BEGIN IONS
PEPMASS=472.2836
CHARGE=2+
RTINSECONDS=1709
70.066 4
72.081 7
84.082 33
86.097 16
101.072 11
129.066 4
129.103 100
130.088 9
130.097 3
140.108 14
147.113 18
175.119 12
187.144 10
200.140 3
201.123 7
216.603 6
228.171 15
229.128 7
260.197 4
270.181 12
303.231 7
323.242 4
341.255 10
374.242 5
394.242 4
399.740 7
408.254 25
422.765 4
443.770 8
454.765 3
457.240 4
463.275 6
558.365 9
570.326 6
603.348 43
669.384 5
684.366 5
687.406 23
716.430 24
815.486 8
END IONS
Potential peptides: {"GAKEK[Propionyl]NLK": "90%"}
Calculated mass: 942.5498 Da
Error: +3.0 ppm
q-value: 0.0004
Source protein: Small ribosomal subunit protein uS10 (RPS20, P60866)
Protein positions: 42-49
Measured neutral mass: 942.553 Da
Order not fixed by the main ion series: none
Peak labels:
84.082  imm(K-NH3)
86.097  imm(L/I)
101.072  a2
129.066  b2
129.103  y1-H2O
130.088  y1-NH3
147.113  y1
260.197  y2
374.242  y3
399.740  y6-NH3^2+
408.254  y6^2+
443.770  y7^2+
463.275  p-H2O^2+
558.365  y4
570.326  b5
669.384  y5-H2O
684.366  b6
687.406  y5
815.486  y6

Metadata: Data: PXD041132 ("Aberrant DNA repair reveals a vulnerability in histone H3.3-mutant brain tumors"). The material is from Homo sapiens. The sample: strain: U2OS; material: cells (histone gel bands from total extract). The protease here was trypsin. Data were collected with HCD fragmentation on Q Exactive HF.